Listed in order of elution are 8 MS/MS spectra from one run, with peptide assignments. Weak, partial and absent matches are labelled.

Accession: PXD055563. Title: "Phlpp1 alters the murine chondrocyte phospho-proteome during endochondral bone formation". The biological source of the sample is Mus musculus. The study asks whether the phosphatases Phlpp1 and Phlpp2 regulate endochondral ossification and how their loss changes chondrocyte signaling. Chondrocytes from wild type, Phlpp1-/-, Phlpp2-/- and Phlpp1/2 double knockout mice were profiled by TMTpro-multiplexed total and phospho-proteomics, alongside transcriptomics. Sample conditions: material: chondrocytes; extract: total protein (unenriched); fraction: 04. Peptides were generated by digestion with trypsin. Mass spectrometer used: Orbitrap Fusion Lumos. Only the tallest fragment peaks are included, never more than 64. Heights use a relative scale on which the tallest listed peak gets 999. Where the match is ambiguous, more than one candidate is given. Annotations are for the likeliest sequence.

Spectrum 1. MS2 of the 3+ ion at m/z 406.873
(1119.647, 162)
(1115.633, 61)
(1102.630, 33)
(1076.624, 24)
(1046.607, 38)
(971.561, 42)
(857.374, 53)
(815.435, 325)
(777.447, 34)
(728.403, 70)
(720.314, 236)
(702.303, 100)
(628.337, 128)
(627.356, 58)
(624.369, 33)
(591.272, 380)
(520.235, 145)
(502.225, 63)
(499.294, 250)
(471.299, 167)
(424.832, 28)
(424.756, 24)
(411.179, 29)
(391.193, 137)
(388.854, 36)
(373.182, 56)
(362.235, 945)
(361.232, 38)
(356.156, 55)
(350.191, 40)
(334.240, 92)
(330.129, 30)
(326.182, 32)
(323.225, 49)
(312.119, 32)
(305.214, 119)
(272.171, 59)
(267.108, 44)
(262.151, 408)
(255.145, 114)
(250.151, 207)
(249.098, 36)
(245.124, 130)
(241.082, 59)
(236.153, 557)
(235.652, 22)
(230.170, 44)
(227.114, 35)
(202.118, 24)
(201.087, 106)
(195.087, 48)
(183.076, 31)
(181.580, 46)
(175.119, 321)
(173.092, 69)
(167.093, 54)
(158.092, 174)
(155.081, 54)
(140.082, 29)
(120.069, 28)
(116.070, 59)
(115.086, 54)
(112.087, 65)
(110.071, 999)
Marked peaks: no ion series assigned
Best match: unknown

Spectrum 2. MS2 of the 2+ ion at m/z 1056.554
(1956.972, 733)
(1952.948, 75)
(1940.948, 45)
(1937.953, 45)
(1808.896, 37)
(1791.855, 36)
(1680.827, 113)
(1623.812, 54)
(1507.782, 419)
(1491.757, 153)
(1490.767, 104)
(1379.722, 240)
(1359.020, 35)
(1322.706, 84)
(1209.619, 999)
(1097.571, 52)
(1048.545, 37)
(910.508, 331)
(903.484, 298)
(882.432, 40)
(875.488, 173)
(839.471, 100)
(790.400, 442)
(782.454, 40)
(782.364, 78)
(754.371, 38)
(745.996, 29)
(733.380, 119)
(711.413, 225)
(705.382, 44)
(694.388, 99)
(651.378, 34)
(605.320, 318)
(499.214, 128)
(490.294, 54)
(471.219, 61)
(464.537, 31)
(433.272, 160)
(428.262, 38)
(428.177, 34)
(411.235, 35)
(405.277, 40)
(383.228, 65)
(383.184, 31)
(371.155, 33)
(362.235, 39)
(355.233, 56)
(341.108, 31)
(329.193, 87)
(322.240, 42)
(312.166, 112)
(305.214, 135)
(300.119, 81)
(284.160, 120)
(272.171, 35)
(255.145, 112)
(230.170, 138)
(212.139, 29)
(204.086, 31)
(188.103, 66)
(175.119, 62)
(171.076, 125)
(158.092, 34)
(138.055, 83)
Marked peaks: 1209.619 [y13] | 790.400 [b5] | 1507.782 [y16] | 910.508 [y10] | 605.320 [b3] | 903.484 [b6] | 1379.722 [y15] | 711.413 [y7] | 875.488 [a6] | 433.272 [b1] | 305.214 [intact tag] | 499.214 [int(P[+15.9949]GEAGA)] | 171.076 [int(P[+15.9949]G)] | 284.160 [int(GIP[+15.9949])] | 733.380 [b4] | 312.166 [y3-NH3] | 255.145 [y2-NH3] | 1490.767 [y16-NH3] | 839.471 [y9] | 694.388 [y7-NH3] | 329.193 [y3] | 1322.706 [y14] | 300.119 [int(P[+15.9949]GE)] | 383.228 [int(P[+15.9949]GLV)] | 175.119 [y1] | 490.294 [b2] | 705.382 [a4] | 405.277 [a1] | 782.454 [y8] | 428.262 [y4] | 272.171 [y2] | 411.235 [y4-NH3] | 428.177 [int(P[+15.9949]GEAG)] | 158.092 [y1-NH3] | 371.155 [int(P[+15.9949]GEA)]
Best match: [+304.2071]-QGDQGIP[+15.9949]GEAGAP[+15.9949]GLVGPR - moderate, 70%

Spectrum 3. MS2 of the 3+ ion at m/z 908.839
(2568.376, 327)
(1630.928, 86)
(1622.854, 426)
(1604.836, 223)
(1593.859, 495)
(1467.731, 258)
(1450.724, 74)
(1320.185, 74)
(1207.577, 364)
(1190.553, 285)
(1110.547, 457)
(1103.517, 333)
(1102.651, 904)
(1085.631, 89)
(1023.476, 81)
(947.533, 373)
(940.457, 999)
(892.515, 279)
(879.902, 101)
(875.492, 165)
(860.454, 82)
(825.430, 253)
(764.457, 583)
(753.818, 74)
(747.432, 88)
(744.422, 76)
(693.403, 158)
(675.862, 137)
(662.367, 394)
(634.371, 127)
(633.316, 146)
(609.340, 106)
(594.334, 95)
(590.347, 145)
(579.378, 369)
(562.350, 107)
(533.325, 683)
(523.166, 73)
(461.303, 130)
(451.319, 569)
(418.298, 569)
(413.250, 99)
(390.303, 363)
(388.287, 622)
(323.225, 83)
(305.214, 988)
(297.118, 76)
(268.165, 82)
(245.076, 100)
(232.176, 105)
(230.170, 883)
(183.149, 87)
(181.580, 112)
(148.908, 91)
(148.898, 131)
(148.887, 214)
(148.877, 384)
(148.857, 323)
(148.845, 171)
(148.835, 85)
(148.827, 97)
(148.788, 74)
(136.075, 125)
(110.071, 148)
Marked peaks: no ion series assigned
Best match: unknown

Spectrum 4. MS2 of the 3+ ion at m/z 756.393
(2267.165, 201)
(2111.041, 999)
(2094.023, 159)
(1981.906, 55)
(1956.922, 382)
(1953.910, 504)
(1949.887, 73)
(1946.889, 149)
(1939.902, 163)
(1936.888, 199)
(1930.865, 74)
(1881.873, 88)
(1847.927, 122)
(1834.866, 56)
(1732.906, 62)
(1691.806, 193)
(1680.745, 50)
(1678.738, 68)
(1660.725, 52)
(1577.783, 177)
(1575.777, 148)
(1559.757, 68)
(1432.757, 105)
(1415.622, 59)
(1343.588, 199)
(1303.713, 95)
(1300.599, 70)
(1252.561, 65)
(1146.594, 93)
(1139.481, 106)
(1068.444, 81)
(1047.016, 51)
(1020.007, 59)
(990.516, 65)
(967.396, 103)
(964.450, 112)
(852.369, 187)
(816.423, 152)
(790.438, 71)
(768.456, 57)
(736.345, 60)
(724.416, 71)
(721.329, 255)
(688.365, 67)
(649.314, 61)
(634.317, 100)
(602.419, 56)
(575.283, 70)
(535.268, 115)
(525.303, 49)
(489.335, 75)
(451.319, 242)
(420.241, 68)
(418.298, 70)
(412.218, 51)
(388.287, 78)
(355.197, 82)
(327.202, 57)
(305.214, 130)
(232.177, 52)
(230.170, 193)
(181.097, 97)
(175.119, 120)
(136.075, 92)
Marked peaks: 451.319 [y1] | 2267.165 [precursor] | 305.214 [intact tag] | 1847.927 [y14] | 535.268 [b2] | 964.450 [b6] | 1432.757 [y10] | 1303.713 [y9] | 136.075 [immonium Y] | 420.241 [b1] | 990.516 [y6] | 1732.906 [y13] | 649.314 [b3] | 736.345 [b4] | 768.456 [y4]
Best match: [+304.2071]-DDNSVELTVAEGPYK[+304.2071] and a sodium ion in place of a proton (+21.982 Da), position not fixed by the fragments - high, 90%

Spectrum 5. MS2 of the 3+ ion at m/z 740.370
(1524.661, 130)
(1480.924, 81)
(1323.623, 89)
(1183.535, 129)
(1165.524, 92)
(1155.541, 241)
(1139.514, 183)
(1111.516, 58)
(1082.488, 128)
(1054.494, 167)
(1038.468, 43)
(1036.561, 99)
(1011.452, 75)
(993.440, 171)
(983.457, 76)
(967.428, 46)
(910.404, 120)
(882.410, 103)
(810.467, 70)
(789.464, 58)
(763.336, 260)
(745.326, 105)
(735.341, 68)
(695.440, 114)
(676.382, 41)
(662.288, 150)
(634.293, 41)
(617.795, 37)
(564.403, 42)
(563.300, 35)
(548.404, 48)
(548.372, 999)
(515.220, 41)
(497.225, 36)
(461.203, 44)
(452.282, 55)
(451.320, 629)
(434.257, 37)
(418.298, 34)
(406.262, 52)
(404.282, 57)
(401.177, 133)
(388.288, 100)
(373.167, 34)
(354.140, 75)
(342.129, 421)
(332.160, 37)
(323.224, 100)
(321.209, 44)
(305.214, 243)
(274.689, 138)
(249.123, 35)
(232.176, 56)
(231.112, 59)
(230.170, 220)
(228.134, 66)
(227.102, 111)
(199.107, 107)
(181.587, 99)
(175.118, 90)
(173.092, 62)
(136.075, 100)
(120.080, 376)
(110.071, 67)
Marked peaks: 548.372 [y2] | 451.320 [y1] | 342.129 [int(PED)] | 120.080 [immonium F] | 763.336 [b7] | 305.214 [intact tag] | 1155.541 [a11] | 993.440 [b9-H2O] | 1054.494 [a10] | 662.288 [b6] | 274.689 [y2^2+] | 401.177 [b3] | 1524.661 [b14] | 1183.535 [b11] | 1082.488 [b10] | 910.404 [b8] | 695.440 [y3] | 227.102 [int(PE)] | 199.107 [int(TP)] | 745.326 [b7-H2O] | 882.410 [a8] | 1036.561 [y6] | 1165.524 [b11-H2O] | 983.457 [a9] | 1011.452 [b9] | 810.467 [y4] | 735.341 [a7] | 173.092 [int(TA)] | 231.112 [int(FT-H2O)] | 515.220 [b5] | 634.293 [a6] | 497.225 [b9-H2O^2+] | 249.123 [int(FT)] | 373.167 [b7-H2O^2+]
Best match: REDGGFTFTATPEDFPK[+304.2071] - very high, 99%

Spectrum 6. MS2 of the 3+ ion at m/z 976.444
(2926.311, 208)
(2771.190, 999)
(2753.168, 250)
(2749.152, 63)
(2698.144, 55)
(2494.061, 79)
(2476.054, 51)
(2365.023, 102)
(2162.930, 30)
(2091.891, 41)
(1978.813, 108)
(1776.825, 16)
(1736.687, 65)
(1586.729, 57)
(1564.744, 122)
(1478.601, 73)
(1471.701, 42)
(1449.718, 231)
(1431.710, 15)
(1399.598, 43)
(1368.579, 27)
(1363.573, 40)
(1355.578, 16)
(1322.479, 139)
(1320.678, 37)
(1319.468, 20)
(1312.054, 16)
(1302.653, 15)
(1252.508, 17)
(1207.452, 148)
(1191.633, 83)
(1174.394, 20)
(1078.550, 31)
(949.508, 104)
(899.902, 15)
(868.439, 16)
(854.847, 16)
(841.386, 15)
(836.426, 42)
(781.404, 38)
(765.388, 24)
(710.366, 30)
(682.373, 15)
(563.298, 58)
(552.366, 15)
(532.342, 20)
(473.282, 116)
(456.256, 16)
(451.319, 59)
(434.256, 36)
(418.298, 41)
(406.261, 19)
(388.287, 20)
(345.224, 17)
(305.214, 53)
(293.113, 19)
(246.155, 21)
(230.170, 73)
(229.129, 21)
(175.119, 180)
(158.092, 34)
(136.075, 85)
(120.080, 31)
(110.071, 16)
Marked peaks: 1449.718 [y12] | 175.119 [y1] | 1564.744 [y13] | 473.282 [y4] | 1978.813 [b14] | 949.508 [y8] | 2365.023 [y20] | 136.075 [immonium Y] | 1191.633 [y10] | 2494.061 [y21] | 1478.601 [b10] | 1736.687 [b12] | 563.298 [b2] | 305.214 [intact tag] | 2476.054 [y21-H2O] | 836.426 [y7] | 2091.891 [b15] | 1363.573 [b9] | 781.404 [b4] | 1320.678 [y11] | 434.256 [b1] | 158.092 [y1-NH3] | 120.080 [immonium F] | 1078.550 [y9] | 2162.930 [b16] | 710.366 [b3] | 765.388 [y6] | 229.129 [y2-NH3] | 246.155 [y2] | 406.261 [a1] | 293.113 [int(YE)] | 345.224 [y3] | 456.256 [y4-NH3] | 868.439 [b5] | 899.902 [y15^2+] | 1431.710 [y12-H2O] | 682.373 [a3]
Best match: [+304.2071]-EEFASTC[+57.0215]PDDEEIELAYEQVAR, carrying a sodium ion in place of a proton (+21.982 Da) at an undetermined site - high, 90%

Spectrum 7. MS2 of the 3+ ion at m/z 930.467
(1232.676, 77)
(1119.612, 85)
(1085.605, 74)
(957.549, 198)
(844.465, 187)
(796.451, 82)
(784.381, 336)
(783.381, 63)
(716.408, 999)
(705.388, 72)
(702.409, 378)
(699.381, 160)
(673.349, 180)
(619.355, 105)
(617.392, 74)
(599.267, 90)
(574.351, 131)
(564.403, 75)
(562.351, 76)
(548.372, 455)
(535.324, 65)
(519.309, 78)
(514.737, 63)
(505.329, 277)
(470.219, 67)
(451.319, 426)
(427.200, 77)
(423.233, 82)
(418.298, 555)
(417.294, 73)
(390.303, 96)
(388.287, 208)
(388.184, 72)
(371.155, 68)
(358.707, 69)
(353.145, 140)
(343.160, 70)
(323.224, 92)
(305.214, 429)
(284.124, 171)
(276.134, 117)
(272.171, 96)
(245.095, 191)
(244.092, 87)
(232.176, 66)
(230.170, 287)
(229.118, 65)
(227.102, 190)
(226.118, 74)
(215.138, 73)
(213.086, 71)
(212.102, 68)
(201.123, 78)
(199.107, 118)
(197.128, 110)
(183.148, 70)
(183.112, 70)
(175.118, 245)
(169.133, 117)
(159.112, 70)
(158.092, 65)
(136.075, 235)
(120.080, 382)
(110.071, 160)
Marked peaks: 716.408 [y6] | 418.298 [b1] | 305.214 [intact tag] | 120.080 [immonium F] | 784.381 [b4] | 505.329 [b2] | 175.118 [y1] | 957.549 [y8] | 844.465 [y7] | 699.381 [y6-NH3] | 619.355 [y5] | 390.303 [a1] | 423.233 [y3] | 1232.676 [y10] | 1085.605 [y9] | 358.707 [y6^2+] | 158.092 [y1-NH3]
Best match: [+304.2071]-LSC[+47.9847]QPM[+15.9949]LSVDDFQLQPPVTFR - moderate, 80%; or [+304.2071]-LSC[+47.9847]QP[+15.9949]MLSVDDFQLQPPVTFR - very low, 5%
Localization is not certain.

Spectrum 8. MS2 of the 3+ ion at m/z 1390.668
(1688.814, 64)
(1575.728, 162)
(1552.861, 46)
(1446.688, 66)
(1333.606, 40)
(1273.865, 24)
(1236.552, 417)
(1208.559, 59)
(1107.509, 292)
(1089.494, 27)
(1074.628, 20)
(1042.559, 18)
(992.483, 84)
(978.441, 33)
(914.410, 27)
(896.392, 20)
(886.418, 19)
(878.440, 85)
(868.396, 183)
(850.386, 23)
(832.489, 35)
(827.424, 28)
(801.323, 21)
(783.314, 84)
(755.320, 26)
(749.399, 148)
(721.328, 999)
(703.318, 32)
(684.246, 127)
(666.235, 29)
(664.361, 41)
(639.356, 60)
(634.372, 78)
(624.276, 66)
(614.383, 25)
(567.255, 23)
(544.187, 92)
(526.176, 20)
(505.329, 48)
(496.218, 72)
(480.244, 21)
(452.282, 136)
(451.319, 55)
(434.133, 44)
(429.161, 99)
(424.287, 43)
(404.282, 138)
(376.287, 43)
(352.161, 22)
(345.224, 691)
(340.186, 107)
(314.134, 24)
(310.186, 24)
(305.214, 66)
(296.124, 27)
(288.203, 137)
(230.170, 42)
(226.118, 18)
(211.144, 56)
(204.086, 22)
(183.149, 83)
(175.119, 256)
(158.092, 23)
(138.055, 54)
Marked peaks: 721.328 [y7] | 345.224 [y3] | 1236.552 [b8] | 1107.509 [b7] | 175.119 [y1] | 868.396 [y8] | 1575.728 [b11] | 749.399 [b4] | 404.282 [b1] | 288.203 [y2] | 340.186 [int(EPI)] | 429.161 [int(PSED)] | 544.187 [int(PSEDD)] | 878.440 [b5] | 992.483 [b6] | 183.149 [int(PI-CO)] | 634.372 [b3] | 496.218 [y4] | 624.276 [y6] | 305.214 [intact tag] | 1446.688 [b10] | 1688.814 [b12] | 1208.559 [a8] | 211.144 [int(PI)] | 505.329 [b2] | 434.133 [int(PGAC[+47.9847]G)] | 376.287 [a1] | 1333.606 [b9] | 1089.494 [b7-H2O] | 296.124 [int(PSE-H2O)] | 314.134 [int(PSE)] | 567.255 [y5] | 158.092 [y1-NH3] | 226.118 [int(PGA)]
Best match: [+304.2071]-VTEDENDEPIEIPSEDDGTVLLSTVTAQFPGAC[+47.9847]GLR - high, 85%